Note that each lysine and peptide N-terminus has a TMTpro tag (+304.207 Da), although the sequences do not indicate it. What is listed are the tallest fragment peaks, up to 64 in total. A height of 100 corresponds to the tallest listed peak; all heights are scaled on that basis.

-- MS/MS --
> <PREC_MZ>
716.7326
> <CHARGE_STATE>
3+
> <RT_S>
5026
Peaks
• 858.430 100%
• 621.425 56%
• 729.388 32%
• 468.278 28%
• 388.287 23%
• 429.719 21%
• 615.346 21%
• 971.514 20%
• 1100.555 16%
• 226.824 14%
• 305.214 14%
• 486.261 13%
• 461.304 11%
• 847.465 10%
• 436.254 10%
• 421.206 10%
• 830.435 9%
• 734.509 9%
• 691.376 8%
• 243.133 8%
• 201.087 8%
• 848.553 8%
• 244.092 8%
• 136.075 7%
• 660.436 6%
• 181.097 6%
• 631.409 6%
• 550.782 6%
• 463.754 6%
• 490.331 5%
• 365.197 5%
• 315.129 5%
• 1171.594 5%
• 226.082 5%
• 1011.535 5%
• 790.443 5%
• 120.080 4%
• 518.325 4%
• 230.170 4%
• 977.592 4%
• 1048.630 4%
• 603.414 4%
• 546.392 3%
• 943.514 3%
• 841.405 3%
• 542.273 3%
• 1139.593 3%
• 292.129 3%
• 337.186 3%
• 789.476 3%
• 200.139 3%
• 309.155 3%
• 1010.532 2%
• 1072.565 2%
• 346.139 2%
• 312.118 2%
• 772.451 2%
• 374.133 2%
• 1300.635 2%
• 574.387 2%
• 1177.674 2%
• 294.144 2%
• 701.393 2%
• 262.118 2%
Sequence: YFNELEAENIKGL
Confidence: confident, 99%
Other candidates: nothing close
Molecular formula: C86[13C]14H156N18[15N]4O29
Precursor error: +0.0 ppm
Explained intensity: 67%
Fragment assignments: y3 621.43 | y4 734.51 | y5 848.55 | y6 977.59 | y7 1048.63 | y8 1177.67 | b1 468.28 | b2 615.35 | b3 729.39 | b4 858.43 | b5 971.51 | b6 1100.56 | b7 1171.59 | b8 1300.64 | y3-H2O 603.41 | b4-NH3 841.41 | a3 701.39 | a4 830.44 | a5 943.51 | a6 1072.57 | int(EA) 201.09 | int(NE-H2O) 226.08 | int(EL) 243.13 | int(NE) 244.09 | int(FN) 262.12 | int(AEN) 315.13 | int(KG) 490.33 | int(IK) 546.39 | int(NIK) 660.44 | int(ENIK) 789.48 | F immonium 120.08 | Y immonium 136.08 | tag ion 305.21

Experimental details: Protease: trypsin. The measurements were made on Orbitrap Fusion Lumos.